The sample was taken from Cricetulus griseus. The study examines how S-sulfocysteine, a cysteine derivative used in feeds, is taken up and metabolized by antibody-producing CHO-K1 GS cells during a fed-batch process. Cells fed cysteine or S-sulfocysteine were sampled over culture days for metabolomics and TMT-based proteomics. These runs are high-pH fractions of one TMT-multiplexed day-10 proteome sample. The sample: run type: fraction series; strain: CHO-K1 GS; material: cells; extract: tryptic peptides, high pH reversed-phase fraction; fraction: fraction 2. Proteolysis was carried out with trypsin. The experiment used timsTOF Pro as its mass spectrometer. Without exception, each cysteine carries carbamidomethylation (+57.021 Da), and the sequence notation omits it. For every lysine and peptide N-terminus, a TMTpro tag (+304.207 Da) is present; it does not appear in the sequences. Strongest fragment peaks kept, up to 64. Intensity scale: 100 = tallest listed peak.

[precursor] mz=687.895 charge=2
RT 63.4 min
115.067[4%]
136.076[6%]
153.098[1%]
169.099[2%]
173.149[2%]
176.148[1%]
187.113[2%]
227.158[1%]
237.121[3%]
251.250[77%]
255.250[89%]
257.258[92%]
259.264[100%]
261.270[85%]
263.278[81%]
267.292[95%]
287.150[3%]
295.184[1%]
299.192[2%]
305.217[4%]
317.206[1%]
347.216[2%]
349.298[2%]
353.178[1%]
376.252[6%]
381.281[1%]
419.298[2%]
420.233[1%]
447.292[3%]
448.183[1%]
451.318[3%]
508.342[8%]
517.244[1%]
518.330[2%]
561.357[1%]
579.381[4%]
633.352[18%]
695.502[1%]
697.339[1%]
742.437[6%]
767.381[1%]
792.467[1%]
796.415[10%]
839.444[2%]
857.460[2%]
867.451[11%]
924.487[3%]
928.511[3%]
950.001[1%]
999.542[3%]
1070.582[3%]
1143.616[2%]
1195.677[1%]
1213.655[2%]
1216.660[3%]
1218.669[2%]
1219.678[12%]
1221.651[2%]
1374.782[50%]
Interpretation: AAADYAGK (0.90)
Molecular formula: C49[13C]14H101N11[15N]4O18
Intensity explained: 18%
Bonds covered: 7 of 7
Measured neutral mass: 1373.775 Da
Residues the ladder does not order: none
Annotated peaks:
115.067[4%] <?>
136.076[6%] <imm. Y>
153.098[1%] <?>
169.099[2%] <?>
173.149[2%] <?>
176.148[1%] <?>
187.113[2%] <?>
227.158[1%] <?>
237.121[3%] <?>
251.250[77%] <?>
255.250[89%] <?>
257.258[92%] <?>
259.264[100%] <?>
261.270[85%] <?>
263.278[81%] <?>
267.292[95%] <?>
287.150[3%] <?>
295.184[1%] <?>
299.192[2%] <?>
305.217[4%] <tag ion>
317.206[1%] <?>
347.216[2%] <?>
349.298[2%] <?>
353.178[1%] <?>
376.252[6%] <b1>
381.281[1%] <?>
419.298[2%] <a2>
420.233[1%] <y5-H2O^2+>
447.292[3%] <b2>
448.183[1%] <?>
451.318[3%] <y1>
508.342[8%] <y2>
517.244[1%] <?>
518.330[2%] <b3>
561.357[1%] <?>
579.381[4%] <y3>
633.352[18%] <b4>
695.502[1%] <?>
697.339[1%] <?>
742.437[6%] <y4>
767.381[1%] <?>
792.467[1%] <?>
796.415[10%] <b5>
839.444[2%] <y5-H2O>
857.460[2%] <y5>
867.451[11%] <b6>
924.487[3%] <b7>
928.511[3%] <y6>
950.001[1%] <?>
999.542[3%] <y7>
1070.582[3%] <?>
1143.616[2%] <?>
1195.677[1%] <?>
1213.655[2%] <?>
1216.660[3%] <?>
1218.669[2%] <?>
1219.678[12%] <?>
1221.651[2%] <?>
1374.782[50%] <precursor>